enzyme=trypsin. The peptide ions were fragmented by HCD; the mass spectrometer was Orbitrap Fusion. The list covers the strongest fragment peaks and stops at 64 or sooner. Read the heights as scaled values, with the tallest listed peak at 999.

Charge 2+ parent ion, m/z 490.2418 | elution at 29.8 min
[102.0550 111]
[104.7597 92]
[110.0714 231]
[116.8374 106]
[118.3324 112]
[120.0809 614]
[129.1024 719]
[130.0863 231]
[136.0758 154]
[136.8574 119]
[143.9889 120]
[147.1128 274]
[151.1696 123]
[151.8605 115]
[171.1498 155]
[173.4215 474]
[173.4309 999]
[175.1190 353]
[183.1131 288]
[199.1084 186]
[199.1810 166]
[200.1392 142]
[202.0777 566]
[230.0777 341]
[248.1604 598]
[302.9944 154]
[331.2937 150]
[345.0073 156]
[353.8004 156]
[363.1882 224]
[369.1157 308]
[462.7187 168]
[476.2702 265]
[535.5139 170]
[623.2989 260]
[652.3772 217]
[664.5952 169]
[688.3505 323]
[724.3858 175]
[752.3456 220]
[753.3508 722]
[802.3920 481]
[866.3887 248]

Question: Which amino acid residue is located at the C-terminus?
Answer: K, that is, lysine.

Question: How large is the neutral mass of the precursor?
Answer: Take the m/z, subtract 1.00728, multiply what remains by 2, and you get 978.469 Da.

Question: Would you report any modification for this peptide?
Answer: Yes, specifically oxidation on M4.

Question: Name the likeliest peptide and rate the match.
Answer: {"INEM(ox)LDTK": "near certain"}

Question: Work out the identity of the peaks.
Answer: 147.1128 y1; 248.1604 y2; 363.1882 y3; 476.2702 y4; 623.2989 y5; 752.3456 y6; 866.3887 y7; 129.1024 y1-H2O; 130.0863 y1-NH3; 688.3505 y6-CH4SO; 802.3920 y7-CH4SO; 200.1392 a2; 102.0550 imm(E)

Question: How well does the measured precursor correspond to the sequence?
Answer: The expected m/z is 490.2419, making the error -0.2 ppm.

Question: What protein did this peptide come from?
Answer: LOW QUALITY PROTEIN: myosin heavy chain, fast skeletal muscle (LOC106569812, A0ABM3CV64, Salmo salar), residues 448 to 455; it is shared, with other genes numbering 36.